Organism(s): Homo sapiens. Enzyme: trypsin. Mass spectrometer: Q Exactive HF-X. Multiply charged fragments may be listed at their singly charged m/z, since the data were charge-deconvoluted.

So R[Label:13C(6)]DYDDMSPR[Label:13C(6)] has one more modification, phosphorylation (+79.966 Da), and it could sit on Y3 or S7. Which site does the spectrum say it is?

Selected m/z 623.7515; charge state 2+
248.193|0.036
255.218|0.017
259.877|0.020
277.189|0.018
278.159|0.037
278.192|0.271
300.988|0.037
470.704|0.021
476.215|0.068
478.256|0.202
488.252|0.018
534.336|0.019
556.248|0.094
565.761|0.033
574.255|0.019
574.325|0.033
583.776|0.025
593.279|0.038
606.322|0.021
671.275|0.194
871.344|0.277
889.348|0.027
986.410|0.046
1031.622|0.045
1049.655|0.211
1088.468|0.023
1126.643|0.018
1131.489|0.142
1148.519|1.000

It sits on S7: R[Label:13C(6)]DYDDMS[Phospho]PR[Label:13C(6)]. The evidence from b4 at 556.248 and b5 at 671.275 fits S7 and not Y3.

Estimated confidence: very strong, 99%
Ion assignments: b2 (278.16), y2 (278.19), y4-H3PO4 (478.26), b4 (556.25), y5-H3PO4 (593.28), b5 (671.28), b7-H3PO4 (871.34), y8-H3PO4 (986.41)